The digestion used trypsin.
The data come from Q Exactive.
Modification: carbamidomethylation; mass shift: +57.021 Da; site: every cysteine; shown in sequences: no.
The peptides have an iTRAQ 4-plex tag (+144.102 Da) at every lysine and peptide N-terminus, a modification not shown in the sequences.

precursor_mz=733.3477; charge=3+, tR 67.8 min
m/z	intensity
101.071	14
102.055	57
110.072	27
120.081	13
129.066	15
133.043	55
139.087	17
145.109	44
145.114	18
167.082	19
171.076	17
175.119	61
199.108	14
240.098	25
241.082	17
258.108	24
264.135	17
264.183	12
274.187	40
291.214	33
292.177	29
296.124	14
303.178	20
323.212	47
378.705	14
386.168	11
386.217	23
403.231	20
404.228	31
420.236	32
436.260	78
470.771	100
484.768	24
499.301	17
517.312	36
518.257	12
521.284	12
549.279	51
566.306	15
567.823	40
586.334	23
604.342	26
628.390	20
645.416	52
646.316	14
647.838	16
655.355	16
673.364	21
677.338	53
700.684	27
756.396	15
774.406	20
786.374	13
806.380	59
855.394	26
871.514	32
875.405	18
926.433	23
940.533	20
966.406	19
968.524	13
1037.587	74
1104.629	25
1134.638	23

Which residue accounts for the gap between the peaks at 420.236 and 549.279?
For a gap of 129.043, the match is glutamate (E), with residue mass 129.043.

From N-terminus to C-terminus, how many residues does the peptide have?
The peptide is 15 residues long.

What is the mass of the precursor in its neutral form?
Mass (neutral) 2197.021 Da, computed as (m/z − 1.00728) × 3.

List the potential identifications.
FQEQECPPS(ph)PEPTRK
Reliability: 99%
Alternatives: none found

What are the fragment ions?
{"470.77": "y7-H3PO4++", "436.26": "y6++", "1037.59": "y8-H3PO4+", "806.38": "b5+", "102.06": "imm. E", "133.04": "imm. C(cam)", "677.34": "b4+", "645.42": "y4+", "549.28": "b3+", "323.21": "y4++", "145.11": "tag ion", "567.82": "y9-H3PO4++", "274.19": "y1-NH3+", "291.21": "y1+", "871.51": "y6+", "420.24": "b2+", "292.18": "b1+", "700.68": "precursor-H3PO4+++", "240.10": "internal QE-H2O", "258.11": "internal QE", "1134.64": "y9-H3PO4+", "940.53": "y7-H3PO4+", "628.39": "y4-NH3+", "966.41": "b6+", "647.84": "y10-H3PO4++", "199.11": "internal PT", "101.07": "imm. Q", "120.08": "imm. F", "264.18": "a1+", "521.28": "a3+", "386.17": "internal QEQ"}

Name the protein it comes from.
Ras-related protein R-Ras2 (Rras2, P62071), residues 178 to 192.